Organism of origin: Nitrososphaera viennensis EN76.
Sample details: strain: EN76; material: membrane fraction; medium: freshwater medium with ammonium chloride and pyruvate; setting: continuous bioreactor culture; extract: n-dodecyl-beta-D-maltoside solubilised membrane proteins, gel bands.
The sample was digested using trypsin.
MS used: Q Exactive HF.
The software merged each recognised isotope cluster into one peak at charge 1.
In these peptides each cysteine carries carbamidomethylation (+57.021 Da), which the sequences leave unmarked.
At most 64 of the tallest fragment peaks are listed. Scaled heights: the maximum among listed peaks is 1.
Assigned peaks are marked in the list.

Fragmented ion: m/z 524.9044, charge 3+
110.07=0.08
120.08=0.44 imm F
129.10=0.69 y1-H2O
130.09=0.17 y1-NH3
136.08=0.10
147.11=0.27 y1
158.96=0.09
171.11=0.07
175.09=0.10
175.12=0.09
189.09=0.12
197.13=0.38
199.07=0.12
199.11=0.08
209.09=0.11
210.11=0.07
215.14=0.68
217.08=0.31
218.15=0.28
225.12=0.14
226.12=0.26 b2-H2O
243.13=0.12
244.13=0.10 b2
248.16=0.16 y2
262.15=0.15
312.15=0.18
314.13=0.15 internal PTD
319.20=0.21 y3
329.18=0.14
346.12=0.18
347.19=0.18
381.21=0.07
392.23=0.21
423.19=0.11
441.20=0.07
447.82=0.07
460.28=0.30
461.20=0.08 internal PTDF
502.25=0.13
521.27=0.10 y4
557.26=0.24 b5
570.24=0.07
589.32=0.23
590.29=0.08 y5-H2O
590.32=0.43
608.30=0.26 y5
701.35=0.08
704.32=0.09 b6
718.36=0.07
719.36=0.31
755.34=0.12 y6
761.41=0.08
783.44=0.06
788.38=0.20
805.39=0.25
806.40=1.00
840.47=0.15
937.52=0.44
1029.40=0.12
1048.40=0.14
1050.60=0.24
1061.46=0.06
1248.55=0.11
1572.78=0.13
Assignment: DKPTDFNM[Oxidation]SW[Oxidation]ATK
Est. probability: 0.90
Modifications: oxidation on M8 and oxidation on W10
Formula: C68H101N17O24S
Theoretical neutral mass: 1571.6926 Da
Precursor error: -0.8 ppm
Intensity explained: 28%
Backbone bonds with an ion: 9 of 12
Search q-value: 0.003
From protein: Putative streptogramin lyase (NVIE_003330, A0A060HCR5)
Location: 142-154
Measured neutral mass: 1571.691 Da
Order not shown by the fragments: D1-K2, P3-D5